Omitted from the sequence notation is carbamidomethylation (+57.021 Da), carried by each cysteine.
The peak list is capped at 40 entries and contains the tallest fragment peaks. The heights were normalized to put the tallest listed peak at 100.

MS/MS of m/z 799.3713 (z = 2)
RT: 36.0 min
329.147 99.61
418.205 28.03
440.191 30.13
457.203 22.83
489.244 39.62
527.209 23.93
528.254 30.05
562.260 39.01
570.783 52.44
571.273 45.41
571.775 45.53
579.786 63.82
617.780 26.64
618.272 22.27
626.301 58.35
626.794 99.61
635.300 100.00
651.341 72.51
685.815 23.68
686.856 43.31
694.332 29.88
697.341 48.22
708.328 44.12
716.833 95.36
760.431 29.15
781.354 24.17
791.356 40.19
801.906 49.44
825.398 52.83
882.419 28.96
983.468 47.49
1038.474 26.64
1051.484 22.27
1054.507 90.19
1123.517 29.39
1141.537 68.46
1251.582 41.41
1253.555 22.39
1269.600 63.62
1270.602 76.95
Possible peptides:
- FAAQAAHQGTASQYF	near certain
PTMs: none
Monoisotopic mass: 1596.7321 Da
Error: -2.5 ppm
Cleavages seen: 10 of 14
Species: Homo sapiens
Precursor neutral mass: 1596.728 Da
Specificity: one end was not made by the enzyme
Order not fixed by the main ion series: F1-Q4, A6-H7
Fragment matches: b(13)²⁺ = 635.300; y(2) = 329.147; b(13)-NH3²⁺ = 626.794; b(14)²⁺ = 716.833; b(11) = 1054.507; b(13) 13C = 1270.602; b(12) = 1141.537; b(13) = 1269.600; b(13)-H2O²⁺ = 626.301; b(8) = 825.398; b(7) = 697.341; b(10) = 983.468; b(12)²⁺ 13C = 571.775; b(12)²⁺ = 571.273; b(13)-H2O = 1251.582; b(5) = 489.244; b(12)-H2O = 1123.517; b(9) = 882.419; b(4) = 418.205; y(4)-NH3 = 527.209; y(3) = 457.203

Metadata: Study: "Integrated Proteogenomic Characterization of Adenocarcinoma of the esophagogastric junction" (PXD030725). Material from Homo sapiens was analysed. Sample details: material: esophagogastric junction tissue. The digestion used trypsin. Acquired on autoflex.